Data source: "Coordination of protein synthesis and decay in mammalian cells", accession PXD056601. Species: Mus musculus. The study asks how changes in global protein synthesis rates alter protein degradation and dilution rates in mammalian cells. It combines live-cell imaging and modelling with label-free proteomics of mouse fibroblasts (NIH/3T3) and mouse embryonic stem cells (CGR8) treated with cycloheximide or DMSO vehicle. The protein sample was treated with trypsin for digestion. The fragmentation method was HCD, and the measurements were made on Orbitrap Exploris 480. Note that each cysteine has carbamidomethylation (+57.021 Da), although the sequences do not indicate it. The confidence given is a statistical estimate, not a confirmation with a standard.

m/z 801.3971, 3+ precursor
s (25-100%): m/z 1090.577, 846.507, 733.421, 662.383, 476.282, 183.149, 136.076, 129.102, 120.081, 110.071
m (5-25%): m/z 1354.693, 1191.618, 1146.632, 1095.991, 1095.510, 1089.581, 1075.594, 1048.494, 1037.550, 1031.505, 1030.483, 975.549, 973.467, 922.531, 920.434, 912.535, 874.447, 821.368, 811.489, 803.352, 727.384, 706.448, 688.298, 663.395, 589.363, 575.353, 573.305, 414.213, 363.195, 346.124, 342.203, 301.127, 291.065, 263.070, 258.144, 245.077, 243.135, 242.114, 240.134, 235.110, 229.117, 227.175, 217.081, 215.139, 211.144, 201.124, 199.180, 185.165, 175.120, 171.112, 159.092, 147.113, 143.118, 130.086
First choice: EKYAVDDVQYTDEIASVLTSR [confident, 99%]
Calculated monoisotopic mass: 2401.1649 Da; Precursor error: +1.9 ppm; Explained intensity: 56%; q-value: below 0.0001; Protein match: Xaa-Pro dipeptidase (Pepd, Q11136); Position in protein: 119-139; Species: Mus musculus; Neutral mass: 2401.169 Da; Residues the ladder does not order: E1-K2, Y3-D7, T19-S20
Assignments: y1 +R = 175.120; y3 +TS = 363.195; y4 +L = 476.282; y5 +V = 575.353; y6 +S = 662.383; y7 +A = 733.421; y8 +I = 846.507; y9 +E = 975.549; y10 +D = 1090.577; y11 +T = 1191.618; y12 +Y = 1354.693; b2 +EK = 258.144; b7 = 821.368; b8 +V = 920.434; b9 +Q = 1048.494; b2-18 = 240.134; b5-18 = 573.305; b7-18 = 803.352; b9-18 = 1030.483; internal-AV-28 = 143.118; internal-AV = 171.112; internal-LT = 215.139; internal-TD = 217.081; internal-YA = 235.110; internal-EI = 243.135; internal-DE = 245.077; internal-TDE = 346.124; immonium Y = 136.076